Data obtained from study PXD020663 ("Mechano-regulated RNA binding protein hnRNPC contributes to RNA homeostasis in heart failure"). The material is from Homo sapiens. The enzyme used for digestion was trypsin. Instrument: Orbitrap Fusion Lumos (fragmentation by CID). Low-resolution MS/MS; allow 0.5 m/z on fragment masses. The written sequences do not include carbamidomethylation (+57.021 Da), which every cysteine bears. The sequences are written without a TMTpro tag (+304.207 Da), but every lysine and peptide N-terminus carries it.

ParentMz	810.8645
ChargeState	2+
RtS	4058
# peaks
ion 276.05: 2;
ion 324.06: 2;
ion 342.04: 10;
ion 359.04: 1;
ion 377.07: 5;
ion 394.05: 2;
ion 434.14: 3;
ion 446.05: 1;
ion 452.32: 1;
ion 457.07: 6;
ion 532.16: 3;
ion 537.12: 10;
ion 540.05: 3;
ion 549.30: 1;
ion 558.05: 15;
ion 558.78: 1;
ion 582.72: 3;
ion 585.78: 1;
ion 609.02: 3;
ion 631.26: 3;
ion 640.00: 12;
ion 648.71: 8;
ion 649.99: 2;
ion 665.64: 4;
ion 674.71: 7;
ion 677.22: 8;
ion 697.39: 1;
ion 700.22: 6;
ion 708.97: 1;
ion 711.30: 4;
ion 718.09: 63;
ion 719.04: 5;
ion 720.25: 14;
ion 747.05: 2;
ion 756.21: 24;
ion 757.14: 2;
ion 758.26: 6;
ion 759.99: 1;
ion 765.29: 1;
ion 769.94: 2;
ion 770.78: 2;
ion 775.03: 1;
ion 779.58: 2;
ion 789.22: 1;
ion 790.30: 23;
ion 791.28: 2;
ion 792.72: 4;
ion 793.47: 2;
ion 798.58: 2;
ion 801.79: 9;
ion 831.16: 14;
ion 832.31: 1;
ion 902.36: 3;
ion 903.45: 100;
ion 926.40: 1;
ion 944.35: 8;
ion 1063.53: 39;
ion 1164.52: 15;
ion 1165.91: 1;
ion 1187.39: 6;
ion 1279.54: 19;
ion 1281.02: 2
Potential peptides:
  EDQLLCTDCY	confident
Elemental formula: C61[13C]7H106N14[15N]2O25S2; Precursor mass error: +0.8 ppm; Backbone bonds with an ion: 7 of 9; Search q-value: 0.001; Source protein: Four and a half LIM domains protein 2 (FHL2, Q14192); Protein positions: 84-93; Organism: Homo sapiens; Termini: one end was not made by the enzyme; Residues whose order the peaks leave open: D2-Q3, C9-Y10
Annotated peaks:
* 324.06 = y2-H2O
* 342.04 = y2
* 434.14 = b1
* 457.07 = y3
* 540.05 = y4-H2O
* 558.05 = y4
* 677.22 = b3
* 700.22 = y5-H2O
* 718.09 = y5
* 719.04 = y5 iso1
* 790.30 = b4
* 791.28 = b4 iso1
* 801.79 = p-H2O²⁺
* 831.16 = y6
* 832.31 = y6 iso1
* 903.45 = b5
* 944.35 = y7
* 1063.53 = b6
* 1164.52 = b7
* 1187.39 = y9
* 1279.54 = b8